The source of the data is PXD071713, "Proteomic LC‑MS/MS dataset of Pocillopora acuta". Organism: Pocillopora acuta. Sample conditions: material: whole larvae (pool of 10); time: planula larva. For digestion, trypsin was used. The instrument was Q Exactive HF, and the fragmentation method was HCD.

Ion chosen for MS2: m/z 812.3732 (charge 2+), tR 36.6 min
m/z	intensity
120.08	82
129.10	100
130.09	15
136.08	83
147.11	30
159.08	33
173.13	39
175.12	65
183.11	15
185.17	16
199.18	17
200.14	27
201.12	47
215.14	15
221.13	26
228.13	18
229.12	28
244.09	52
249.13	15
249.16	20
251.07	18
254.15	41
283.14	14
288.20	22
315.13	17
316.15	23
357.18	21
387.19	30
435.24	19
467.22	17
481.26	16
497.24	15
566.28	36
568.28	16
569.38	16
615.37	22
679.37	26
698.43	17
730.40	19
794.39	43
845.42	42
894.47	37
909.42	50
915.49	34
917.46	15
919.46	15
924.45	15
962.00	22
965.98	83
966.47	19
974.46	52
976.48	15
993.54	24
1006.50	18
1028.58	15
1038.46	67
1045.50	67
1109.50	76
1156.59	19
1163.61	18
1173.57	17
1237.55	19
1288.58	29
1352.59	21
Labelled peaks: 175.12 [y1 +R]; 288.20 [y2 +L]; 435.24 [y3 +M[Oxidation]]; 566.28 [y4 +M]; 679.37 [y5 +I]; 794.39 [y6 +D]; 909.42 [y7 +D]; 1038.46 [y8 +E]; 1109.50 [y9 +A]; 1237.55 [y10 +Q]; 1352.59 [y11 +D]; 159.08 [b2 +AS]; 387.19 [b4 +LD]; 615.37 [y5-CH4SO]; 730.40 [y6-CH4SO]; 845.42 [y7-CH4SO]; 974.46 [y8-CH4SO]; 1045.50 [y9-CH4SO]; 1173.57 [y10-CH4SO]; 1288.58 [y11-CH4SO]; 254.15 [b3-H2O]; 497.24 [b5-H2O]; 568.28 [b6-H2O]; 315.13 [internal DQA]; 316.15 [internal SLD]; 357.18 [internal LDQ]
Peptide candidates:
  ASLDQAEDDIMM[Oxidation]LR (fairly high)
  ASLDQAEDDIM[Oxidation]MLR (very low)
PTMs: oxidation on M12 | Formula: C65H110N18O26S2 | Calculated monoisotopic mass: 1622.7280 Da | Explained intensity: 45% | Precursor neutral mass: 1622.732 Da | Order not shown by the fragments: A1-S2